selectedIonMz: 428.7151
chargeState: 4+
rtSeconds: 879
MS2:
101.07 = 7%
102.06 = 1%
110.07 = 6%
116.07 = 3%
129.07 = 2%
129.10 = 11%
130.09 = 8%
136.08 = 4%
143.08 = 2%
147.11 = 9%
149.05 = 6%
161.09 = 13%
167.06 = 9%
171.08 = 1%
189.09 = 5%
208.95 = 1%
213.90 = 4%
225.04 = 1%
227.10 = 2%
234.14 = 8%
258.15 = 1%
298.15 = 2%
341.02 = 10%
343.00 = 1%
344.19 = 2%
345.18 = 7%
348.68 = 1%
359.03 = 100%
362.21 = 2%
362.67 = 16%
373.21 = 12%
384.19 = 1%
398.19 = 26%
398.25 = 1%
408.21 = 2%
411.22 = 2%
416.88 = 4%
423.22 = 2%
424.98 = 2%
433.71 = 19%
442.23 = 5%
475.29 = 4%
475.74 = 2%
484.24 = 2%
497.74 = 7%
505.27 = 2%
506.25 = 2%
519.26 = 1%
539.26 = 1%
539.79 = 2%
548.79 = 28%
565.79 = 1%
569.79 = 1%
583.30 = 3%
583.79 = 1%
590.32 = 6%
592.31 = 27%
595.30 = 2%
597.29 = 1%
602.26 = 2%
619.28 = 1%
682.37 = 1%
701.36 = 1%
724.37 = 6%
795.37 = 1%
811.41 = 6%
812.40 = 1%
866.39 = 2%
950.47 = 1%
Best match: RTAEHEAAQQDLQSK
Probability correct: 99%
Could also be: nothing close
Chemical formula: C69H114N24O27
Calculated mass: 1710.8285 Da
Precursor error: +1.6 ppm
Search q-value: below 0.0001
Protein match: Kinectin (Ktn1, Q61595)
Location: 510-524
Species: Mus musculus
Order not fixed by the main ion series: R1-H5
Annotated peaks:
398.19 b7 2+
433.71 b8 2+
362.67 b6 2+
129.10 y1-H2O
147.11 y1
234.14 y2
130.09 y1-NH3
101.07 imm(Q)
345.18 y3-NH3
497.74 b9 2+
110.07 imm(H)
590.32 y5
475.29 y4
595.30 b5
344.19 y3-H2O
362.21 y3
298.15 b5 2+
795.37 b7
102.06 imm(E)
619.28 b11 2+

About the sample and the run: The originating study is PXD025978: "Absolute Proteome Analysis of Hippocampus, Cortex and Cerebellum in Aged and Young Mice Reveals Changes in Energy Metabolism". The biological material was derived from Mus musculus. Sample details: strain: C57BL/10J; extract: SDS lysate, MED FASP LysC and trypsin digest. The proteins were cleaved with trypsin. Fragmentation: HCD; instrument: Q Exactive HF.